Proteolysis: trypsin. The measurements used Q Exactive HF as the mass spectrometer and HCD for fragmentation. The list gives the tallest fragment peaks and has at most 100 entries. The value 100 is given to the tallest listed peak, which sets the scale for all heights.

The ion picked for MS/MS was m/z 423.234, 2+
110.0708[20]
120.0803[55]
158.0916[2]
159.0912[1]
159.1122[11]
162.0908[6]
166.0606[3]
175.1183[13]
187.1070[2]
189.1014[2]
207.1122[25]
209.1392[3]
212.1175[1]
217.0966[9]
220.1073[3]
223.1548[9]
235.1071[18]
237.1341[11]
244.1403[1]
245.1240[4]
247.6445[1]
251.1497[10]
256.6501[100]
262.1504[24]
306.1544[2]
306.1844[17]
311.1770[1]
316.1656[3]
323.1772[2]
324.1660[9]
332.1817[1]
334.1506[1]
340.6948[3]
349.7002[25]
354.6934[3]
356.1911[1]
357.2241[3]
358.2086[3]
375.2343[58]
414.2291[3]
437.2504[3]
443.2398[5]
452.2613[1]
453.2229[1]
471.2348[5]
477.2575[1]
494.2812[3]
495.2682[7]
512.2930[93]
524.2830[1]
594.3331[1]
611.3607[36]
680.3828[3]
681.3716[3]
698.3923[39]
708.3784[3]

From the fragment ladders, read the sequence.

Given a precursor m/z of 423.234 and a charge of 2+, the neutral mass equals 844.453 Da.

y ions in order from the C-terminus, measured from water plus a proton (19.018):
y1 175.1183: +156.1005 = R
y2 262.1504: +87.0321 = S
y3 375.2343: +113.0839 = L/I
y4 512.2930: +137.0587 = H
y5 611.3607: +99.0677 = V
y6 698.3923: +87.0316 = S
Remainder from the last y ion to MH+: 147.07 = F

The b series is read from the N-terminus and starts from a proton (1.007):
b2 235.1071: +234.0998 = a mass that would fit A + Y, or F + S, or H + P
b4 471.2348: +236.1277 = a mass that would fit H + V
Beyond the last b ion, up to the whole peptide (MH+, less water): 356.22 = a gap that this step does not resolve

The peptide in the match is FSVHISR, at 844.456 Da by calculation. The mass differences alone cannot distinguish L from I.

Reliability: 99%
Fragment annotation:
y4^2 256.6501
y4 512.2930
y3 375.2343
F immonium 120.0803
y6 698.3923
y5 611.3607
a2 207.1122
y6^2 349.7002
y2 262.1504
H immonium 110.0708
b2 235.1071
y5^2 306.1844
y1 175.1183
int. SV-CO 159.1122
int. VH 237.1341
int. HI 251.1497
int. SVH 324.1660
int. HI-CO 223.1548
b2-H2O 217.0966
y4-NH3 495.2682
a4 443.2398
b4 471.2348
y2-NH3 245.1240
y6-H2O 680.3828
prec-H2O^2 414.2291
int. VH-CO 209.1392
b3-H2O 316.1656
y6-H2O^2 340.6948
y6-NH3 681.3716
y3-H2O 357.2241
y3-NH3 358.2086
y4-H2O 494.2812
int. SVHI 437.2504
int. SVH-H2O 306.1544
y1-NH3 158.0916
int. SV 187.1070
y5-NH3 594.3331
y4-H2O^2 247.6445
y2-H2O 244.1403
b4-H2O 453.2229